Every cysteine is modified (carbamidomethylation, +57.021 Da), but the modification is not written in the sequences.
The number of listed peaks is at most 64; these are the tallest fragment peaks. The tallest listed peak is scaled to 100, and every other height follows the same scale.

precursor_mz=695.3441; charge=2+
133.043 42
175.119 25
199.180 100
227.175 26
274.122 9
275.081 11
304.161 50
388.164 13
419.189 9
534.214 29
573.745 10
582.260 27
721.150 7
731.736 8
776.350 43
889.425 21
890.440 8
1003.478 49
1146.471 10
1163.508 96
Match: IICNLK[GG]DDER (0.99)
PTMs: a diglycine remnant of ubiquitin on K6; Precursor error: +1.3 ppm; Share of listed intensity explained: 91%; Backbone bonds with an ion: 7 of 9; Precursor neutral mass: 1388.674 Da
Matched peaks:
mz,ion
133.043,immonium C(cam)
175.119,y1+
199.180,a2+
227.175,b2+
274.122,int(IC)
275.081,int(CN)
304.161,y2+
388.164,int(ICN)
419.189,y3+
534.214,y4+
573.745,y8-NH3++
582.260,y8++
776.350,y5+
1003.478,y7+
1163.508,y8+

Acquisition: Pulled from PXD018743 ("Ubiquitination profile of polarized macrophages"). Taxon: Mus musculus. Sample conditions: material: macrophages; treatment: lipopolysaccharide; extract: K-ε-GG ubiquitin remnant peptide enrichment. The proteins were cleaved with trypsin. The spectra come from Q Exactive, and fragmentation was by HCD.